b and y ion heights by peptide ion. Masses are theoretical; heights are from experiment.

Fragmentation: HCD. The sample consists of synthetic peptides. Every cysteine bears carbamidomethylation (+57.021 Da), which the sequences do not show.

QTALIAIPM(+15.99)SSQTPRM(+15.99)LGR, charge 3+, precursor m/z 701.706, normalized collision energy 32
696.840:100 <y12++> | 788.900:83 <y14++> | 845.442:54 <y15++> | 230.114:42 <b2> |
175.119:42 <y1> | 753.382:31 <y13++> | 937.503:30 <y17++> | 301.151:28 <b3> |
901.984:23 <y16++> | 414.235:17 <b4> | 531.280:12 <y9++>

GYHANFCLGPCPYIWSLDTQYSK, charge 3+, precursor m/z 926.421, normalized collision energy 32
1127.537:100 <y9> | 941.457:72 <y8> | 1020.436:71 <b9> | 741.341:41 <y6> |
963.414:41 <b8> | 690.299:40 <b6> | 854.425:40 <y7> | 626.314:36 <y5> |
1277.519:34 <b11> | 397.208:34 <y3> | 1240.621:32 <y10> | 1500.737:32 <y12> |
543.231:23 <b5> | 850.330:21 <b7> | 525.267:19 <y4> | 429.188:19 <b4> |
147.113:17 <y1> | 358.151:16 <b3> | 234.145:16 <y2> | 559.248:15 <b10++> |
1117.488:9 <b10>

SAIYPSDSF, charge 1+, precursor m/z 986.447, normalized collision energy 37
552.230:100 <y5> | 272.160:68 <b3> | 253.118:60 <y2> | 159.076:43 <b2> |
166.086:30 <y1> | 715.293:14 <y6> | 455.177:9 <y4> | 368.145:8 <y3>

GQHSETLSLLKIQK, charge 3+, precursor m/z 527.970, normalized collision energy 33
629.434:100 <y5> | 829.551:81 <y7> | 516.350:74 <y4> | 640.269:62 <b6> |
388.255:56 <y3> | 698.912:54 <y12++> | 742.519:46 <y6> | 147.113:44 <y1> |
275.171:33 <y2> | 415.279:33 <y7++> | 840.385:32 <b8> | 186.087:25 <b2> |
323.146:25 <b3> | 753.353:23 <b7> | 539.221:21 <b5> | 315.221:19 <y5++> |
371.763:15 <y6++> | 410.178:13 <b4> | 420.696:11 <b8++> | 953.469:10 <b9> |
1066.553:10 <b10> | 320.638:9 <b6++> | 942.635:8 <y8> | 377.180:6 <b7++> |
654.370:6 <b12++> | 258.679:6 <y4++> | 1043.682:5 <y9> | 1172.725:4 <y10> |
471.821:4 <y8++> | 1259.757:4 <y11> | 586.866:3 <y10++> | 718.399:2 <b13++>

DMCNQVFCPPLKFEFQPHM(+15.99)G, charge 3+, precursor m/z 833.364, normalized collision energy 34
457.186:100 <y4> | 722.358:82 <y12++> | 407.105:33 <b3> | 247.075:29 <b2> |
360.134:26 <y3> | 802.373:18 <y13++> | 223.075:17 <y2> | 875.908:14 <y14++> |
649.207:13 <b5> | 521.148:12 <b4> | 925.442:12 <y15++> | 673.832:10 <y11++> |
1008.424:8 <y8> | 1443.709:7 <y12> | 732.313:6 <y6> | 861.356:5 <y7> |
1346.656:5 <y11> | 585.245:5 <y5> | 748.275:5 <b6> | 568.763:5 <y9++> |
1136.519:4 <y9> | 625.305:1 <y10++>

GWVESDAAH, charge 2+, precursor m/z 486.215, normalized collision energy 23
244.108:100 <b2> | 728.321:98 <y7> | 629.253:73 <y6> | 500.210:28 <y5> |
343.176:18 <b3> | 364.664:16 <y7++> | 156.077:15 <y1> | 298.151:6 <y3> |
472.219:5 <b4> | 413.178:4 <y4> | 227.114:4 <y2> | 457.704:2 <y8++>

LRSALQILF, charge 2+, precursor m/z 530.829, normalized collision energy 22
782.488:100 <b7> | 391.748:79 <b7++> | 448.290:52 <b8++> | 279.170:33 <y2> |
669.404:32 <b6> | 166.086:27 <y1> | 392.254:27 <y3> | 895.572:26 <b8> |
335.206:15 <b6++> | 541.346:4 <b5> | 520.313:1 <y4> | 270.192:1 <b2> |
428.262:1 <b4> | 947.567:1 <y8> | 791.466:1 <y7>

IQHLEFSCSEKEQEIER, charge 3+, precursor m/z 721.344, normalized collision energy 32
960.941:100 <y15++> | 892.412:91 <y14++> | 835.870:86 <y13++> | 803.389:72 <y6> |
379.209:63 <b3> | 771.349:53 <y12++> | 674.347:47 <y5> | 1015.467:39 <b8> |
931.484:38 <y7> | 175.119:37 <y1> | 697.814:36 <y11++> | 242.150:34 <b2> |
1147.559:24 <y9> | 466.246:24 <y7++> | 546.288:19 <y4> | 417.246:19 <y3> |
654.298:15 <y10++> | 1394.622:14 <y11> | 304.162:14 <y2> | 1060.527:13 <y8> |
1541.690:11 <y12> | 1670.733:11 <y13> | 492.293:11 <b4> | 1307.590:10 <y10> |
621.336:9 <b5> | 574.283:8 <y9++> | 768.404:6 <b6> | 1102.499:4 <b9> |
855.436:3 <b7> | 1231.541:3 <b10> | 680.322:3 <b11++> | 1024.971:2 <y16++> |
530.767:2 <y8++>

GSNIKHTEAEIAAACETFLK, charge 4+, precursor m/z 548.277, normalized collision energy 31
534.259:100 <b10++> | 626.320:68 <b12++> | 797.386:61 <y6> | 590.801:59 <b11++> |
626.816:53 <y11++> | 637.342:48 <b6> | 637.356:48 <y5> | 147.113:43 <y1> |
661.839:42 <b13++> | 868.423:30 <y7> | 508.313:30 <y4> | 662.334:27 <y12++> |
399.197:27 <y6++> | 260.197:21 <y2> | 939.460:15 <y8> | 1067.512:15 <b10> |
407.265:13 <y3> | 697.357:13 <b14++> | 469.738:12 <b9++> | 434.715:9 <y7++> |
259.104:5 <b3> | 938.469:4 <b9> | 434.220:4 <b8++> | 372.188:3 <b4> |
204.136:3 <y3++>

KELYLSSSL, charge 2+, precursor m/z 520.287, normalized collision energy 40
219.134:100 <y2> | 132.102:98 <y1> | 534.292:60 <b4> | 371.229:33 <b3> |
258.145:25 <b2> | 647.376:24 <b5> | 306.166:7 <y3> | 734.408:7 <b6> |
821.440:4 <b7> | 908.472:2 <b8> | 367.708:2 <b6++> | 324.192:1 <b5++>

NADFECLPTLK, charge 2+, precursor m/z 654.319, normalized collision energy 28
186.087:100 <b2> | 458.297:82 <y4> | 1122.550:61 <y9> | 1007.523:39 <y8> |
860.455:39 <y7> | 731.412:39 <y6> | 301.114:37 <b3> | 571.381:15 <y5> |
147.113:9 <y1> | 448.183:8 <b4> | 504.265:8 <y8++> | 260.197:6 <y2> |
361.245:6 <y3> | 577.225:5 <b5> | 1193.587:3 <y10> | 850.340:3 <b7> |
737.256:2 <b6> | 597.297:2 <y10++> | 430.731:1 <y7++> | 561.779:1 <y9++> |
366.210:1 <y6++> | 1161.525:1 <b10> | 1048.440:1 <b9> | 947.393:1 <b8>

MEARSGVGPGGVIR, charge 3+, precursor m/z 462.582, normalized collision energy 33
501.314:100 <y5> | 627.849:95 <y13++> | 563.328:81 <y12++> | 299.687:56 <y6++> |
788.372:39 <b8> | 598.367:33 <y6> | 655.389:30 <y7> | 632.282:24 <b6> |
444.293:21 <y4> | 731.350:21 <b7> | 175.119:15 <y1> | 328.198:7 <y7++> |
261.090:7 <b2> | 288.203:7 <y2> | 527.809:5 <y11++> | 898.510:4 <y10> |
387.271:4 <y3> | 811.478:3 <y9> | 488.229:2 <b4> | 316.645:2 <b6++> |
754.457:1 <y8> | 394.690:1 <b8++> | 575.261:1 <b5> | 999.468:1 <b11> |
332.127:1 <b3> | 366.179:1 <b7++> | 244.618:1 <b4++>

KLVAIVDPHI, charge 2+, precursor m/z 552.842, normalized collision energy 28
366.214:100 <y3> | 739.471:69 <b7> | 863.499:15 <y8> | 764.430:12 <y7> |
269.161:9 <y2> | 487.295:8 <b9++> | 976.583:7 <y9> | 341.255:7 <b3> |
525.376:6 <b5> | 580.309:6 <y5> | 412.292:6 <b4> | 693.393:5 <y6> |
242.186:5 <b2> | 624.444:4 <b6> | 481.241:3 <y4> | 836.524:2 <b8> |
132.102:2 <y1> | 418.766:1 <b8++>